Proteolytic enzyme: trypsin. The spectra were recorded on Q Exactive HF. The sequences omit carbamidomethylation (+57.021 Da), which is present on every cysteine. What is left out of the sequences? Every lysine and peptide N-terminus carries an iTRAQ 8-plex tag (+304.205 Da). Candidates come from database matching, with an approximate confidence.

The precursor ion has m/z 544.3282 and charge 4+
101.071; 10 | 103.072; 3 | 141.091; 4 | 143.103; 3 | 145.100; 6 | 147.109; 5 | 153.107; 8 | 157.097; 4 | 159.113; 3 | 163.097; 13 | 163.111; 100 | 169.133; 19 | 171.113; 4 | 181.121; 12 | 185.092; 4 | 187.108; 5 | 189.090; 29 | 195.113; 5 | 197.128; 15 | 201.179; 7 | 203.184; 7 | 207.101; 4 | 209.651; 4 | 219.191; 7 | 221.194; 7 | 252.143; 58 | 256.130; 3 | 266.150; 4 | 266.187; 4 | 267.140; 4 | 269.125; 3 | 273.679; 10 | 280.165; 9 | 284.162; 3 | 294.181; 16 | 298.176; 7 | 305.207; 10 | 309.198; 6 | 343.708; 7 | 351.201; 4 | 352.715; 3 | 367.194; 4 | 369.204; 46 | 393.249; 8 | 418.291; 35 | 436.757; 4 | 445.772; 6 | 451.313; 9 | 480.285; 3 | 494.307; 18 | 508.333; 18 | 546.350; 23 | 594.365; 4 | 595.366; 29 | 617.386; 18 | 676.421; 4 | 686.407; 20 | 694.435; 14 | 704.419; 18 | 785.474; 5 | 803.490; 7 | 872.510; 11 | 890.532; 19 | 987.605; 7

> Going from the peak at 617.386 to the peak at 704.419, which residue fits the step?
With a residue mass of 87.032, serine (S) matches the gap of 87.033.

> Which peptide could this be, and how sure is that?
LQASVSPVTPPVVSGK
Conf.: very strong, 99%

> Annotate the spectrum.
451.313	y1 +K
508.333	y2 +G
595.366	y3 +S
694.435	y4 +V
987.605	y7 +PPV
494.307	y7++
594.365	y9++ +VT
686.407	y11++ +SP
418.291	b1 +L
546.350	b2 +Q
617.386	b3 +A
704.419	b4 +S
803.490	b5 +V
676.421	y4-H2O
785.474	b5-H2O
872.510	b6-H2O
280.165	PVT-H2O internal
294.181	PPV internal
298.176	PVT internal
393.249	PPVV internal
101.071	imm. Q

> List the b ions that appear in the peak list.
b1, b2, b3, b4 and b5.

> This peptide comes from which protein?
Collagen alpha-3(VI) chain (COL6A3, A0A452F573), residues 1215 to 1230; number of other genes with the same peptide: 3.

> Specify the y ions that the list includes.
y1, y2, y3, y4, y7, y9 and y11.

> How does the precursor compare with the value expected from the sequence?
The expected m/z is 544.3306, making the error -4.4 ppm.